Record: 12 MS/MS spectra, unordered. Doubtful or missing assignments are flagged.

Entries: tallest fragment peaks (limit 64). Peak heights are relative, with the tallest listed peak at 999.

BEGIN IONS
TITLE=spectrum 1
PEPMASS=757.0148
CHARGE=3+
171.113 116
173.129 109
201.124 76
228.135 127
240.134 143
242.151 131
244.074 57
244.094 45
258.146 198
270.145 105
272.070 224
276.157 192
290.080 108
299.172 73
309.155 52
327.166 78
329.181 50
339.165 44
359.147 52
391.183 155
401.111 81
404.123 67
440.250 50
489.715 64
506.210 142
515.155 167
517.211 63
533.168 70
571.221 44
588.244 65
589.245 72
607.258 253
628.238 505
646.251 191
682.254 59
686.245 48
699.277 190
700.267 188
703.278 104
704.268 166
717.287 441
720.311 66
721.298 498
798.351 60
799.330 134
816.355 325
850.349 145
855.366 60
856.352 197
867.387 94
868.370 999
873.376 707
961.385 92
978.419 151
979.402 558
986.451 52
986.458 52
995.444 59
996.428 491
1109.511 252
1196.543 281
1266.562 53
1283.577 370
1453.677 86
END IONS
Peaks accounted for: {"276.16": "y(2) +EK", "391.18": "y(3) +N(+0.98)", "506.21": "y(4) +D", "607.26": "y(5) +T", "721.30": "y(6) +N", "868.37": "y(7) +F", "996.43": "y(8) +Q", "1109.51": "y(9) +L", "1196.54": "y(10) +S", "1283.58": "y(11) +S", "1453.68": "y(13) +GL", "290.08": "b(2) +EC(+57.02)", "533.17": "b(4) +EN", "646.25": "b(5) +L", "717.29": "b(6) +A", "816.36": "b(7) +V", "873.38": "b(8) +G", "986.46": "b(9) +L", "258.15": "y(2)-H2O", "589.25": "y(5)-H2O", "704.27": "y(6)-NH3", "978.42": "y(8)-H2O", "979.40": "y(8)-NH3", "489.72": "y(8)-H2O 2+", "272.07": "b(2)-H2O", "401.11": "b(3)-H2O", "515.16": "b(4)-H2O", "628.24": "b(5)-H2O", "699.28": "b(6)-H2O", "700.27": "b(6)-NH3", "798.35": "b(7)-H2O", "799.33": "b(7)-NH3", "855.37": "b(8)-H2O", "856.35": "b(8)-NH3", "171.11": "int AV", "173.13": "int LS-CO", "201.12": "int LS", "228.14": "int NL", "242.15": "int LQ", "244.09": "int EN", "299.17": "int NLA", "329.18": "int SLQ", "404.12": "int C(+57.02)EN", "517.21": "int C(+57.02)ENL"}
Top candidate: EC(+57.02)ENLAVGLSSLQFNTDN(+0.98)EK
Chance of being right: 99%

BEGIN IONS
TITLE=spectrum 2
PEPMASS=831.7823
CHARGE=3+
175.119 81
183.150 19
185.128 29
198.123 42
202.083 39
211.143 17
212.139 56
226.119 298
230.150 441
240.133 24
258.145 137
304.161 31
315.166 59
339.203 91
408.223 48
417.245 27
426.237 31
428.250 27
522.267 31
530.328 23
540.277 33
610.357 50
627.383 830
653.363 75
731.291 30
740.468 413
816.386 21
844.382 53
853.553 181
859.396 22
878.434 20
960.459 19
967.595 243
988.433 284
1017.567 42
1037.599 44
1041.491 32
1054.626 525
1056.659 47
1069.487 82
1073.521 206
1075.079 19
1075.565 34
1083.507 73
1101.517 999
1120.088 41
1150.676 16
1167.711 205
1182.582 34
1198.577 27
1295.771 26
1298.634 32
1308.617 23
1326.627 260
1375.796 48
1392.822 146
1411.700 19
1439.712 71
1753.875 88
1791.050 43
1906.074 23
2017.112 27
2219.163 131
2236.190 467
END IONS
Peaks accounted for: {"175.12": "y(1) +R", "304.16": "y(2) +E", "417.25": "y(3) +L", "530.33": "y(4) +L", "627.38": "y(5) +P", "740.47": "y(6) +L", "853.55": "y(7) +L", "967.60": "y(8) +N", "1054.63": "y(9) +S", "1167.71": "y(10) +I", "1295.77": "y(11) +Q", "1392.82": "y(12) +P", "1791.05": "y(15) +REL", "1906.07": "y(16) +D", "1017.57": "y(17) 2+ +Q", "1075.08": "y(18) 2+ +D", "2236.19": "y(19) +S", "258.15": "b(2) +(+57.02)-SL", "859.40": "b(7)", "988.43": "b(8) +E", "1101.52": "b(9) +L", "1198.58": "b(10) +P", "1326.63": "b(11) +Q", "1439.71": "b(12) +I", "1753.88": "b(15) +SNL", "610.36": "y(5)-NH3", "1037.60": "y(9)-NH3", "1150.68": "y(10)-NH3", "1375.80": "y(12)-NH3", "2017.11": "y(17)-NH3", "2219.16": "y(19)-NH3", "240.13": "b(2)-H2O", "1083.51": "b(9)-H2O", "1308.62": "b(11)-H2O", "230.15": "a(2)", "1073.52": "a(9)", "1298.63": "a(11)", "183.15": "int LP-CO", "198.12": "int PQ-CO", "202.08": "int SN", "211.14": "int LP", "226.12": "int PQ", "315.17": "int ISN", "339.20": "int LPQ", "426.24": "int PQIS", "428.25": "int ISNL", "540.28": "int PQISN", "653.36": "int PQISNL"}
Top candidate: (+57.02)-SLSDQDRELPQISNLLPLLER
Chance of being right: 65%

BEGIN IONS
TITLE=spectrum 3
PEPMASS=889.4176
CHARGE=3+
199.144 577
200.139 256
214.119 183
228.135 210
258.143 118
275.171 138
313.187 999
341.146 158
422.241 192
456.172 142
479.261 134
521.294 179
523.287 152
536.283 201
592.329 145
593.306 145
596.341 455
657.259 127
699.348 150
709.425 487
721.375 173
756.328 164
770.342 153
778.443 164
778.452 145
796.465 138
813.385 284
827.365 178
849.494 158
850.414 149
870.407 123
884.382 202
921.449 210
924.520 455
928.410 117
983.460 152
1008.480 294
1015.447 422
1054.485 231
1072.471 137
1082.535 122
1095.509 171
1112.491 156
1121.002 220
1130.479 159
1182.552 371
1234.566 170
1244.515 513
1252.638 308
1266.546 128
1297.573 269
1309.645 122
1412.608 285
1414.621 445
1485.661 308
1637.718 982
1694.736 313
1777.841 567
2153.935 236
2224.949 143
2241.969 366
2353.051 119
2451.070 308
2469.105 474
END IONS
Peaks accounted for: {"275.17": "y(2) +QK", "422.24": "y(3) +F", "536.28": "y(4) +N", "699.35": "y(5) +Y", "813.39": "y(6) +N", "928.41": "y(7) +D", "1015.45": "y(8) +S", "1130.48": "y(9) +D", "1244.52": "y(10) +N", "1414.62": "y(12) +GL", "1485.66": "y(13) +A", "2153.94": "y(19)", "1121.00": "y(20) 2+ +S", "1234.57": "y(22) 2+ +NL", "199.14": "b(2) +VV", "313.19": "b(3) +N", "1082.54": "b(10)", "1252.64": "b(12) +VA", "1309.65": "b(13) +G", "258.14": "y(2)-NH3", "1112.49": "y(20)-NH3 2+", "2451.07": "y(22)-NH3", "228.14": "int VAG"}
Top candidate: VVNLSSSSH(+57.02)NVAGLNDSDNYNFQK
Chance of being right: 65%

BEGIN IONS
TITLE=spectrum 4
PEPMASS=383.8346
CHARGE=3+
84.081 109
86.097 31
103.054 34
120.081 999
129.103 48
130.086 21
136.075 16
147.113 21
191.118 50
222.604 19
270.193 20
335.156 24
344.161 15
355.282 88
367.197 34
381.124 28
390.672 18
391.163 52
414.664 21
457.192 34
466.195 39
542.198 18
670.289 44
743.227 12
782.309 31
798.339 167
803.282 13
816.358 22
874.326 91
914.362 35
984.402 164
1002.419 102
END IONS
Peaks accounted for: {"147.11": "y(1) +K", "816.36": "y(6)", "466.20": "y(7) 2+ +D", "1002.42": "y(8) +A", "129.10": "y(1)-H2O", "130.09": "y(1)-NH3", "798.34": "y(6)-H2O", "914.36": "y(7)-NH3", "457.19": "y(7)-H2O 2+", "984.40": "y(8)-H2O", "191.12": "a(2)", "84.08": "imm K-NH3", "86.10": "imm L/I", "120.08": "imm F"}
Top candidate: FADENFQLK and a calcium ion in place of two protons (+37.947 Da), position not fixed by the fragments
Chance of being right: 90%

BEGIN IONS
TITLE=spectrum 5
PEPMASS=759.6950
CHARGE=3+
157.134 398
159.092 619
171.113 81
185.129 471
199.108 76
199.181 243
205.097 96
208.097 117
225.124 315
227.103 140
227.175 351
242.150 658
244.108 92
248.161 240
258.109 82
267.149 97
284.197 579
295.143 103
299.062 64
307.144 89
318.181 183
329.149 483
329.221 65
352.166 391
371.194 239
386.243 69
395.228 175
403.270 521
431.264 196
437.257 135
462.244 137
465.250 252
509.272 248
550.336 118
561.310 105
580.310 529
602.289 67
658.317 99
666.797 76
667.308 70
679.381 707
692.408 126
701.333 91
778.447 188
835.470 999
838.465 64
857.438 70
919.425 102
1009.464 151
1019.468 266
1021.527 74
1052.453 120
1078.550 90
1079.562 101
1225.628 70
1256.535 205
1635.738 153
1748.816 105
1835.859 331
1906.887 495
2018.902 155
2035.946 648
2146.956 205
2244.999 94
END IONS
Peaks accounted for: {"248.16": "y(2) +TK", "395.23": "y(3) +F", "509.27": "y(4) +N", "580.31": "y(5) +A", "679.38": "y(6) +V", "778.45": "y(7) +V", "835.47": "y(8) +G", "1225.63": "y(11) +FGW", "1635.74": "y(15)", "1748.82": "y(16) +L", "1835.86": "y(17) +S", "1906.89": "y(18) +A", "2035.95": "y(19) +E", "242.15": "b(2) +LQ", "371.19": "b(3) +E", "1052.45": "b(10)", "1256.54": "b(12) +FG", "2018.90": "y(19)-NH3", "1009.46": "y(19)-H2O 2+", "2146.96": "y(20)-NH3", "225.12": "b(2)-NH3", "171.11": "int VA", "205.10": "int FG", "244.11": "int GW", "258.11": "int QE", "159.09": "imm W"}
Top candidate: LQEASLDGTDFGWGVVANFTK, carrying a sodium ion in place of a proton (+21.982 Da) at an undetermined site
Chance of being right: 90%

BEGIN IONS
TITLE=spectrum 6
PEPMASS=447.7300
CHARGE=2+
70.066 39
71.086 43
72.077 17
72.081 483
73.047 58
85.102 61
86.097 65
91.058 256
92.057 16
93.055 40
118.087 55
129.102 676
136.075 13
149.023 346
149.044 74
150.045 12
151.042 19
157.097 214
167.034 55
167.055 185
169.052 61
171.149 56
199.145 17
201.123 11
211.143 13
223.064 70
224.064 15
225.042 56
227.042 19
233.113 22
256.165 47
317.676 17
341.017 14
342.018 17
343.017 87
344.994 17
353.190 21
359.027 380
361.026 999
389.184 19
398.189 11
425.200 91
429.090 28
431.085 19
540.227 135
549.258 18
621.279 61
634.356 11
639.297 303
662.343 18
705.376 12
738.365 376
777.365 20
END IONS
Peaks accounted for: {"118.09": "y(1) +V", "233.11": "y(2) +D", "540.23": "y(5) +D(+21.98)GL", "639.30": "y(6) +V", "738.37": "y(7) +V", "157.10": "b(2) +GV", "256.17": "b(3) +V", "549.26": "b(6) +VD(+21.98)G", "662.34": "b(7) +L", "777.37": "b(8) +D", "621.28": "y(6)-H2O", "129.10": "a(2)", "634.36": "a(7)", "171.15": "int VV-CO", "199.15": "int VV", "72.08": "imm V", "86.10": "imm L/I"}
Top candidate: GVVVDGLDV with a sodium ion in place of a proton (+21.982 Da); the site is not settled
Chance of being right: 90%

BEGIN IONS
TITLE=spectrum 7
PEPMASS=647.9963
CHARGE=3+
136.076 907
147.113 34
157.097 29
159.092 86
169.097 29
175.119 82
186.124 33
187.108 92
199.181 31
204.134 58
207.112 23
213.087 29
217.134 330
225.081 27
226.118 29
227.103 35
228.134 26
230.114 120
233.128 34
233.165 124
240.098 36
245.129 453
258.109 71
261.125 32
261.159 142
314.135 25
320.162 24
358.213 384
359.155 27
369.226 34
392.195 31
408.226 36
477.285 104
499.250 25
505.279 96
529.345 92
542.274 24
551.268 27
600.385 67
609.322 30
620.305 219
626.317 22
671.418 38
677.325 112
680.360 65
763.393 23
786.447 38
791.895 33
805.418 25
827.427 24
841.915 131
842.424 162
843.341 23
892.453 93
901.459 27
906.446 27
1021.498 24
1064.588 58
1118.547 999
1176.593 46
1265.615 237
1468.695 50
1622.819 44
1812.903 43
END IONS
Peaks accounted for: {"147.11": "y(1) +K", "261.16": "y(2) +N", "408.23": "y(3) +F", "620.31": "y(5) +PD", "805.42": "y(6) +K(+57.02)", "892.45": "y(7) +S", "1021.50": "y(8) +E", "1118.55": "y(9) +P", "1265.62": "y(10) +F", "763.39": "y(12) 2+ +FL", "1622.82": "y(13) +P", "157.10": "b(2) +GV", "320.16": "b(3) +Y", "551.27": "y(9)-NH3 2+", "213.09": "int PD", "217.13": "int PF-CO", "227.10": "int PE", "233.13": "int YP-CO", "245.13": "int PF", "261.13": "int YP", "314.14": "int PES", "358.21": "int PFL", "499.25": "int PESK(+57.02)", "505.28": "int PFLF", "136.08": "imm Y"}
Top candidate: GVYPFLFPESK(+57.02)PDFNK
Chance of being right: 50%
Alternatives: GVYPFLFPESKPD(+57.02)FNK - 10%; GVYPFLFPESKPDFNK(+57.02) - 10%
These differ only in where the modification sits.

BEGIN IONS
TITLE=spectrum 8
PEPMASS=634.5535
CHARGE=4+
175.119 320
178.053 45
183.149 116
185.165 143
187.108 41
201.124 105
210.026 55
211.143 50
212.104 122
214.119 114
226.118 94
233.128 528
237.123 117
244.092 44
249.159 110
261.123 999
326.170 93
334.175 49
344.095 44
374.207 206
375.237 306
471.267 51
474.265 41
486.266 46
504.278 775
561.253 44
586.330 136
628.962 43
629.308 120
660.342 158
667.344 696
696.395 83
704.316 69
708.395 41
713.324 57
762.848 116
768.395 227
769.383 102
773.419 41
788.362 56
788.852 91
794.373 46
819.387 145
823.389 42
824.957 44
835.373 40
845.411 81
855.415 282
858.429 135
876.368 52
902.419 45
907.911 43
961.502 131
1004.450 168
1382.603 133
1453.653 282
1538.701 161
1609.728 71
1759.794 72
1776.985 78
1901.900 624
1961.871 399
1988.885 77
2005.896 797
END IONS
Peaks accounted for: {"175.12": "y(1) +R", "375.24": "y(3) +SI", "504.28": "y(4) +E", "667.34": "y(5) +Y", "334.18": "y(5) 2+", "768.40": "y(6) +T", "855.42": "y(7) +S", "2005.90": "y(18)", "1538.70": "b(14)", "1609.73": "b(15) +A", "486.27": "y(4)-H2O", "1988.89": "y(18)-NH3", "1004.45": "b(9)-NH3", "374.21": "int PYI"}
Top candidate: GVPYIPIDQSLTSEAASTYESIR plus a calcium ion in place of two protons (+37.947 Da), site not determined
Chance of being right: 40%

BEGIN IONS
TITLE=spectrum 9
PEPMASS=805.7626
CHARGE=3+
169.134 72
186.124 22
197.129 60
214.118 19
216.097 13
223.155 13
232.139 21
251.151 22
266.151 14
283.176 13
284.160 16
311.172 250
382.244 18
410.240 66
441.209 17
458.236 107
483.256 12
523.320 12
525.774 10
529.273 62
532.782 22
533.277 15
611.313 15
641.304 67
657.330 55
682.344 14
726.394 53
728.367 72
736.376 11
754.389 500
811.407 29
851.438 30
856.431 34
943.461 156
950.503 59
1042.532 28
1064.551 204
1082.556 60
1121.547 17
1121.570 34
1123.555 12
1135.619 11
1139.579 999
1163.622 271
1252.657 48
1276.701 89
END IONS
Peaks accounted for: {"458.24": "y(3) +PE(+57.02)R", "529.27": "y(4) +A", "657.33": "y(5) +Q", "728.37": "y(6) +A", "856.43": "y(7) +Q", "943.46": "y(8) +S", "1042.53": "y(9) +V", "1139.58": "y(10) +P", "1252.66": "y(11) +I", "251.15": "b(2) +HL", "641.30": "b(6)", "754.39": "b(7) +I", "851.44": "b(8) +P", "950.50": "b(9) +V", "1064.55": "b(10) +N", "532.78": "b(10) 2+", "1163.62": "b(11) +V", "1276.70": "b(12) +I", "441.21": "y(3)-NH3", "1121.57": "y(10)-H2O", "736.38": "b(7)-H2O", "223.16": "a(2)", "726.39": "a(7)", "1135.62": "a(11)", "169.13": "int PV-CO", "186.12": "int VN-CO", "197.13": "int PV", "214.12": "int VN", "216.10": "int SQ", "266.15": "int PVS-H2O", "284.16": "int PVS", "311.17": "int PVN", "410.24": "int PVNV", "483.26": "int PVSQA", "523.32": "int PVNVI", "611.31": "int PVSQAQ"}
Top candidate: HLGFDAIPVNVIPVSQAQAPE(+57.02)R
Chance of being right: 60%

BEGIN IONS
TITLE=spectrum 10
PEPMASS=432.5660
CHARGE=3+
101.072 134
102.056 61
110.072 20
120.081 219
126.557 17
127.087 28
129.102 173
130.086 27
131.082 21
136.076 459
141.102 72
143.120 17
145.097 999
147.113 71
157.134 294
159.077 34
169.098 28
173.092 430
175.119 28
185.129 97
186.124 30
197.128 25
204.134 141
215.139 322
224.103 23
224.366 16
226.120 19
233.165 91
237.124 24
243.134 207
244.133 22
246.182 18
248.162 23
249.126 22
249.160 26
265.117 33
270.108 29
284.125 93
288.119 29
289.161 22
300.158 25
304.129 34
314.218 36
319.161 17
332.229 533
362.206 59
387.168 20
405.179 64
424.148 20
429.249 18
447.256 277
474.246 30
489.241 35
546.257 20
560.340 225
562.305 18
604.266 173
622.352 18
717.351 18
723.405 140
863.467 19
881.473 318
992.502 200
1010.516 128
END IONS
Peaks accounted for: {"147.11": "y(1) +K", "332.23": "y(2) +K(+57.02)", "447.26": "y(3) +D", "560.34": "y(4) +I", "723.41": "y(5) +Y", "362.21": "y(5) 2+", "881.47": "y(7) +GT", "1010.52": "y(8) +E", "562.31": "y(9) 2+ +I", "173.09": "b(2) +TA", "129.10": "y(1)-H2O", "130.09": "y(1)-NH3", "314.22": "y(2)-H2O", "429.25": "y(3)-H2O", "863.47": "y(7)-H2O", "992.50": "y(8)-H2O", "145.10": "a(2)", "131.08": "int GT-CO", "157.13": "int AI-CO", "159.08": "int GT", "185.13": "int AI", "215.14": "int IE-CO", "237.12": "int TY-CO", "243.13": "int IE", "265.12": "int TY", "270.11": "int EGT-H2O", "288.12": "int EGT", "300.16": "int IEG", "102.06": "imm E", "136.08": "imm Y"}
Top candidate: TAIEGTYIDK(+57.02)K
Chance of being right: 75%

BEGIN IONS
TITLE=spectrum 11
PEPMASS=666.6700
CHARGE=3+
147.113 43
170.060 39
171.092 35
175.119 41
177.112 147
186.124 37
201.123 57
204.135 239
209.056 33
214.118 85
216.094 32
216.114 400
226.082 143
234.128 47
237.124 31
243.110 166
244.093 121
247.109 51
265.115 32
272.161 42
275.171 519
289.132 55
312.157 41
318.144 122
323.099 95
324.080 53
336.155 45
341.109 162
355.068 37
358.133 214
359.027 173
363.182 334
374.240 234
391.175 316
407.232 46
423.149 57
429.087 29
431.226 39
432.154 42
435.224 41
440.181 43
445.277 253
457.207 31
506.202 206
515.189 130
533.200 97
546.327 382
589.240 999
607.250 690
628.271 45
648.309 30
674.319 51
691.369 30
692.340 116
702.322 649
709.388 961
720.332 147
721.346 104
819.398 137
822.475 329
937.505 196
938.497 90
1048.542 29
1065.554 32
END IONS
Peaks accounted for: {"147.11": "y(1) +K", "204.14": "y(2) +G", "275.17": "y(3) +A", "374.24": "y(4) +V", "445.28": "y(5) +A", "546.33": "y(6) +T", "709.39": "y(7) +Y", "822.48": "y(8) +I", "937.51": "y(9) +D", "1065.55": "y(10) +Q", "391.18": "b(2) +(+57.02)-WF", "506.20": "b(3) +D", "607.25": "b(4) +T", "720.33": "b(5) +I", "819.40": "b(6) +V", "186.12": "y(2)-H2O", "691.37": "y(7)-H2O", "1048.54": "y(10)-NH3", "589.24": "b(4)-H2O", "702.32": "b(5)-H2O", "216.11": "a(1)", "363.18": "a(2)", "692.34": "a(5)", "214.12": "int VN", "243.11": "int NQ", "244.09": "int QD", "272.16": "int TAV", "318.14": "int YTA-H2O", "336.16": "int YTA", "358.13": "int NQD", "435.22": "int YTAV", "457.21": "int VNQD"}
Top candidate: (+57.02)-WFDTIVNQDIYTAVAGK
Chance of being right: 75%

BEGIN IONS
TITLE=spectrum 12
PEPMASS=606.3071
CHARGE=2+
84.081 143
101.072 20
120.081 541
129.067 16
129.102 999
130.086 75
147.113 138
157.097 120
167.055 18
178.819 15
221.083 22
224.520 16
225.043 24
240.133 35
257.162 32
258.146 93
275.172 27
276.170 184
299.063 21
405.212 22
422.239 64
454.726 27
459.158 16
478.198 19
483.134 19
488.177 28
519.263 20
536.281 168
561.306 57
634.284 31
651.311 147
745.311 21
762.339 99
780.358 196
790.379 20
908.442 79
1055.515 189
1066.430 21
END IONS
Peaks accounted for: {"147.11": "y(1) +K", "275.17": "y(2) +Q", "422.24": "y(3) +F", "536.28": "y(4) +N", "651.31": "y(5) +N(+0.98)", "780.36": "y(6) +E", "908.44": "y(7) +K", "454.73": "y(7) 2+", "1055.52": "y(8) +F", "157.10": "b(2) +GV", "561.31": "b(5) +FKE", "790.38": "b(7) +N(+0.98)N", "130.09": "y(1)-NH3", "257.16": "y(2)-H2O", "258.15": "y(2)-NH3", "405.21": "y(3)-NH3", "519.26": "y(4)-NH3", "634.28": "y(5)-NH3", "762.34": "y(6)-H2O", "129.10": "a(2)", "276.17": "a(3)", "84.08": "imm K-NH3", "101.07": "imm Q", "120.08": "imm F"}
Top candidate: GVFKEN(+0.98)NFQK
Chance of being right: 90%
Alternatives: GVFKENN(+0.98)FQK - 5%
These differ only in where the modification sits.

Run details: The sample under study is from Verticillium dahliae JR2. The study tests whether the clock proteins Frq and Frh of the plant pathogenic fungus Verticillium dahliae form a complex, and whether this depends on arginine 806 of Frh. GFP pull-downs from strains expressing Frh-GFP or Frh(R806H)-GFP were compared with a wild-type control carrying free GFP, in three biological replicates. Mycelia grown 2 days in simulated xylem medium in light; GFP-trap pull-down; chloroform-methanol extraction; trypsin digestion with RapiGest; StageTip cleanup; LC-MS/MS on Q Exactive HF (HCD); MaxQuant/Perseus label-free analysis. Protein digestion was performed with trypsin. Analysis was carried out on Q Exactive HF. Where isotope peaks gave a fragment's charge, it was converted to its singly charged m/z.